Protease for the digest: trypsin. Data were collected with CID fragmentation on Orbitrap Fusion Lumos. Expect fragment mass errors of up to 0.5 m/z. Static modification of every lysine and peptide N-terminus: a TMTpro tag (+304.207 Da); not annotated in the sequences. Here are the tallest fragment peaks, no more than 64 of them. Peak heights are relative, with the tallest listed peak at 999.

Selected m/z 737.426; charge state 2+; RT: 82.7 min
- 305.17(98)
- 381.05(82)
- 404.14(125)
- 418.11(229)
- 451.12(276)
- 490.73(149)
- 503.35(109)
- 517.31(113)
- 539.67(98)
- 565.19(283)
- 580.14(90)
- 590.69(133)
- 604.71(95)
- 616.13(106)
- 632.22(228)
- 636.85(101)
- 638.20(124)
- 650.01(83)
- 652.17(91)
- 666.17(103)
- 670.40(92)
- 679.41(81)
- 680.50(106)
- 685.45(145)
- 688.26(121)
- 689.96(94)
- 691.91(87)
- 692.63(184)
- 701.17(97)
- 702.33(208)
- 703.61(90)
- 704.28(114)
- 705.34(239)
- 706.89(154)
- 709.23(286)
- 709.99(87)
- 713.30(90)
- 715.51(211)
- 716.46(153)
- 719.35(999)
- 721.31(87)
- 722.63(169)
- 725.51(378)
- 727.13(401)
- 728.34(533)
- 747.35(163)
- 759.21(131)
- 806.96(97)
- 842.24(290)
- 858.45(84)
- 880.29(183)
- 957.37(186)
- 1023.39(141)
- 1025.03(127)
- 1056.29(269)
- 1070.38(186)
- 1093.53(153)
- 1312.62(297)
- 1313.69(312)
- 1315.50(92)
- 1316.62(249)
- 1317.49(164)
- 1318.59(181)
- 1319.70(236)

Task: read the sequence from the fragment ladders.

Taking the precursor at m/z 737.426 with its charge of 2+, we get a neutral mass of 1472.837 Da.

y ladder from the C-terminus, baseline water + proton = 19.018:
y1 451.12: +432.10 = K(+304.21)
y2 580.14: +129.02 = E
y3 727.13: +146.99 = F
y4 842.24: +115.11 = D
y5 957.37: +115.13 = D
y6 1056.29: +98.92 = V
Interval from the last y ion to the full peptide (MH+): 417.55 = L/I with the terminal +304.21

The b series goes from the N-terminus, and its starting value is a proton (1.007):
b1 418.11: +417.10 = L/I with the terminal +304.21
b2 517.31: +99.20 = V
b3 632.22: +114.91 = D
b4 747.35: +115.13 = D
b6 1023.39: +276.04 = a gap (could be E + F, or E + M(+15.99), or L/I + Y, in either order)
From the last b ion up to MH+ less water: 432.44 = K(+304.21)

The spectrum is assigned to LVDDFEK, calculated mass 1472.837 Da. Caveat: nothing in these steps tells L from I.

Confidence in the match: near certain, 99%
Peaks accounted for: 418.11 [b_1], 451.12 [y_1], 517.31 [b_2], 580.14 [y_2], 632.22 [b_3], 709.23 [y_3-H2O], 727.13 [y_3], 728.34 [parent-H2O²⁺], 747.35 [b_4], 842.24 [y_4], 957.37 [y_5], 1023.39 [b_6], 1056.29 [y_6]